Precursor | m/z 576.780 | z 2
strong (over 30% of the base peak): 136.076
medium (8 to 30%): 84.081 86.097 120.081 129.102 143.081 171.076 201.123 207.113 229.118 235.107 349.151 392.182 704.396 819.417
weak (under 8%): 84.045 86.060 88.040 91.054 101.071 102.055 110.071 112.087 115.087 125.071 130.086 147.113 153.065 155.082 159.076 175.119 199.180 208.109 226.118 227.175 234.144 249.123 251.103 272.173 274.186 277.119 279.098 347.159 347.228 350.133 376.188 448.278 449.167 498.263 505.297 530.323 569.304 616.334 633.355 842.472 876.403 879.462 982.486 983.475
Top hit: [Acetyl]-GAYDAQGTLSK, high
Mods: acetylation on the N-terminus
Molecular formula: C49H77N13O19
Backbone bonds with an ion: 9 of 10
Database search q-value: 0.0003
Peaks accounted for:
84.045,imm. Q-NH3
84.081,imm. K-NH3
86.097,imm. L/I
88.040,imm. D
101.071,imm. Q
129.102,y1-H2O
130.086,y1-NH3
136.076,imm. Y
143.081,a2
147.113,y1
153.065,b2-H2O
159.076,int(GT)
171.076,b2
201.123,int(LS)
207.113,int(AY-CO)
234.144,y2
235.107,int(AY)
251.103,int(YD-CO)
279.098,int(YD)
347.228,y3
350.133,int(AYD)
448.278,y4
449.167,b4
505.297,y5
616.334,y6-NH3
633.355,y6
704.396,y7
819.417,y8
982.486,y9

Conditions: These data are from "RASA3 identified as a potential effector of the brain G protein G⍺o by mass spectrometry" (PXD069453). Taxon: Mus musculus. The digesting enzyme was trypsin. Acquisition was done on Q Exactive Plus.